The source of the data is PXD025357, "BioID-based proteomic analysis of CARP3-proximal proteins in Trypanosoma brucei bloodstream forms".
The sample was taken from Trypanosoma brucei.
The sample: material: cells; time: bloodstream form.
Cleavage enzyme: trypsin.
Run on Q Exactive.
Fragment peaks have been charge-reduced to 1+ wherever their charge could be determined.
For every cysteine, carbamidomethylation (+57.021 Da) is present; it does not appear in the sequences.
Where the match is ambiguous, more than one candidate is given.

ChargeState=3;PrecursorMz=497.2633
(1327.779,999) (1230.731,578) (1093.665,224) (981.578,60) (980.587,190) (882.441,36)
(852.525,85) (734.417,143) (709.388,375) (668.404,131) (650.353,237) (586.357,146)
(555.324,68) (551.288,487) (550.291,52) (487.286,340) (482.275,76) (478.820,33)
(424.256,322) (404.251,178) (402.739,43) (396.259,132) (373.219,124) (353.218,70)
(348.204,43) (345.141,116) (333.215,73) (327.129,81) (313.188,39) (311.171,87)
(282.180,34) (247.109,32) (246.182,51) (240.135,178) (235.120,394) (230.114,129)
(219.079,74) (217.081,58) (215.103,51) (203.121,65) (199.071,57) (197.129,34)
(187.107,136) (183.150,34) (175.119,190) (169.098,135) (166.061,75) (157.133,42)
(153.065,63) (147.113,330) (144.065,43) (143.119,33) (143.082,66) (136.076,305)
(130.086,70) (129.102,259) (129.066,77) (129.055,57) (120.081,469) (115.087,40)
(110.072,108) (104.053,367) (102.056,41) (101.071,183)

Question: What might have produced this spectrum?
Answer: LPAAALGDMVM[+15.9949]ASVK
Estimated confidence: firm, 99%

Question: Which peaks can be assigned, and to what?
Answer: immonium M 104.05, y1-H2O 129.10, y1-NH3 130.09, y1 147.11, a2 183.15, internal PAA 240.14, y2 246.18, b3 282.18, internal PAAA 311.17, internal AALG 313.19, y3 333.22, b4 353.22, a5 396.26, y4 404.25, b5 424.26, y5-CH4SO 487.29, y5 551.29, y6-CH4SO 586.36, y6 650.35, b8 709.39

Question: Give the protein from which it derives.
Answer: 60S ribosomal protein L23, putative (Tb09.211.2630, Q38DP2), residues 51 to 65.